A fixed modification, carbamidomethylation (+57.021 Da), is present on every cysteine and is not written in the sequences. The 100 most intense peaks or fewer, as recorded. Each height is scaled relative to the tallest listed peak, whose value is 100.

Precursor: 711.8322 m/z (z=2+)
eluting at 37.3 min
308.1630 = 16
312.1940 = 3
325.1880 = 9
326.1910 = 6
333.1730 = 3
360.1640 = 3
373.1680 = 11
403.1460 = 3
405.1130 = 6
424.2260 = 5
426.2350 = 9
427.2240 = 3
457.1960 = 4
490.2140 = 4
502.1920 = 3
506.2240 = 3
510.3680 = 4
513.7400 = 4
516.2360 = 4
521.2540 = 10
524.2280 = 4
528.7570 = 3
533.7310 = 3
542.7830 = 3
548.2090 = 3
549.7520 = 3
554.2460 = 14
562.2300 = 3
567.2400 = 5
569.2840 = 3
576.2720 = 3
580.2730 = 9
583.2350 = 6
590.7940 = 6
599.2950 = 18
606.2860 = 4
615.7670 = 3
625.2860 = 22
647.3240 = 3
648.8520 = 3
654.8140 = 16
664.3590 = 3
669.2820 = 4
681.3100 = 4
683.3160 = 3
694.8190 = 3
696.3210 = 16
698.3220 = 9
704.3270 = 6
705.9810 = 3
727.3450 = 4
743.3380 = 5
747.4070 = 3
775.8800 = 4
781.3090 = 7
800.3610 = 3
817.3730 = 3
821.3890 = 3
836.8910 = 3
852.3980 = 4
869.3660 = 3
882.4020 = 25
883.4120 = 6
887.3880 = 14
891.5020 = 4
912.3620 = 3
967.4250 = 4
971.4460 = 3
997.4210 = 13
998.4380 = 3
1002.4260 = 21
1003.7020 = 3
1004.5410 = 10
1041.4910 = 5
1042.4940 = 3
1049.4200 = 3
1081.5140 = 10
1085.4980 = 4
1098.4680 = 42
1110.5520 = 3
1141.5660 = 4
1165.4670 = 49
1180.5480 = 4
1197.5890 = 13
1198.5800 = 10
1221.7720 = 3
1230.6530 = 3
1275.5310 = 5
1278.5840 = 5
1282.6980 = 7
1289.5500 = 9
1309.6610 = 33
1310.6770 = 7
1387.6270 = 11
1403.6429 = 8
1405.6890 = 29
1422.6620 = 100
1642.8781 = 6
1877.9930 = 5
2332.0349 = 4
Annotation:
- 554.2460: y4
- 625.2860: y5
- 696.3210: y6
- 882.4020: y7
- 997.4210: y8
- 1098.4680: y9
- 606.2860: y10++
- 654.8140: y11++
- 325.1880: b3
- 426.2350: b4
- 727.3450: b6
- 373.1680: y3-H2O
- 490.2140: y8-H2O++
- 308.1630: b3-NH3
- 524.2280: b5-NH3
- 852.3980: b8-NH3
- 1422.6620: prec
- 312.1940: internal-PIT
- 883.4120: y7 M+1
Match: NPITDWAAYEDK
Certainty: near certain, 99%
Modifications: none
Elemental formula: C64H91N15O22
Precursor mass error: +2.5 ppm
Backbone bonds with an ion: 8 of 11

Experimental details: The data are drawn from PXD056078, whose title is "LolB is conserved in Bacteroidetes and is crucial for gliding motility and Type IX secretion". The sample is from Flavobacterium johnsoniae. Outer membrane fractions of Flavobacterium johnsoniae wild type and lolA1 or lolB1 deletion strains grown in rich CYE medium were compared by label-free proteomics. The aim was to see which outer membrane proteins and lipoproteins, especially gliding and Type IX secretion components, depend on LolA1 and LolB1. The proteins underwent trypsin digestion. Mass spectrometer used: timsTOF Pro.